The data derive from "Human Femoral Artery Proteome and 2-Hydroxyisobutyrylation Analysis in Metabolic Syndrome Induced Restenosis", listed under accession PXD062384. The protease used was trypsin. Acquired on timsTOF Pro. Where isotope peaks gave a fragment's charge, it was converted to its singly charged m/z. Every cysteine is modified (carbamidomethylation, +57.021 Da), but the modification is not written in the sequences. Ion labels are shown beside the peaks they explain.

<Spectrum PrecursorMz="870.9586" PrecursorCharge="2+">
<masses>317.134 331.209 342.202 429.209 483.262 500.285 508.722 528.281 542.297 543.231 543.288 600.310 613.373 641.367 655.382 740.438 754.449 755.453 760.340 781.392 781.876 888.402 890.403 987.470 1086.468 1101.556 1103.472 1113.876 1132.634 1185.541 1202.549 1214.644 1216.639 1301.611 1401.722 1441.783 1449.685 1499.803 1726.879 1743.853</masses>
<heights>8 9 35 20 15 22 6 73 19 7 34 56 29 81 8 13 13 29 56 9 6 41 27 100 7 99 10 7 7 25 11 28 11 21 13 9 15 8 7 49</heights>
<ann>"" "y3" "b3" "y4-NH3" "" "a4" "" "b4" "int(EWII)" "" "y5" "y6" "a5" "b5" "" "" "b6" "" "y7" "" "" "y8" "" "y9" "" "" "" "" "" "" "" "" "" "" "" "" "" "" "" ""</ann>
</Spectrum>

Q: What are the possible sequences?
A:
* LVEWIIVQCGPDVGR, probability 99%

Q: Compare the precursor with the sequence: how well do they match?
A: Calculated m/z: 870.9587; error: -0.1 ppm.

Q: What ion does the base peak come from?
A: The peak at m/z 987.470 is the ion y9, which here means the last 9 residues (VQCGPDVGR), charge 1+.

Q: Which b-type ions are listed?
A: b3, b4, b5 and b6.